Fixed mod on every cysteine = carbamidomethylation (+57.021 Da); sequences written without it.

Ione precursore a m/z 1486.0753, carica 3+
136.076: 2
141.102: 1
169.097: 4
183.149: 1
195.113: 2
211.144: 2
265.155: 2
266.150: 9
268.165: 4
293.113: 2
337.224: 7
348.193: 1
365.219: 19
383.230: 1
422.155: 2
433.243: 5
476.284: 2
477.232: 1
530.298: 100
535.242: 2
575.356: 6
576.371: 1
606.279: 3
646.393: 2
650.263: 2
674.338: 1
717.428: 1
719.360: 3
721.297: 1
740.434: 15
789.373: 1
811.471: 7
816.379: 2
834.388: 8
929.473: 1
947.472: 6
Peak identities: 265.155 [y2 +VF], 433.243 [y4 +PA], 530.298 [y5 +P], 740.434 [y7 +PL], 811.471 [y8 +A], 348.193 [b3 +ALY], 477.232 [b4 +E], 606.279 [b5 +E], 719.360 [b6 +L], 834.388 [b7 +D], 947.472 [b8 +L], 816.379 [b7-H2O], 141.102 [int. PA-CO], 169.097 [int. PA], 183.149 [int. LP-CO], 195.113 [int. PP], 211.144 [int. LP], 266.150 [int. PPA], 268.165 [int. PAV], 293.113 [int. YE], 365.219 [int. PPAV], 422.155 [int. YEE], 476.284 [int. PLPPA], 535.242 [int. LYEE], 575.356 [int. PLPPAV], 136.076 [imm(Y)]
Putative peptide: ALYEELDLPAVFLQYEEDSYSHIMALIEQYAAPLPPAVF, probability 90%
Precursor error: +2.9 ppm; Share of listed intensity explained: 92%; Bonds covered: 11 of 38; From protein: Farnesyl pyrophosphate synthase (FDPS, P14324); Position in protein: 369-407; Protein's organism: Homo sapiens; Residues the ladder does not order: A1-Y3, P9-A31, P33-L34, P36-A37, V38-F39

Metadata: The material is from Homo sapiens. These are HCD spectra.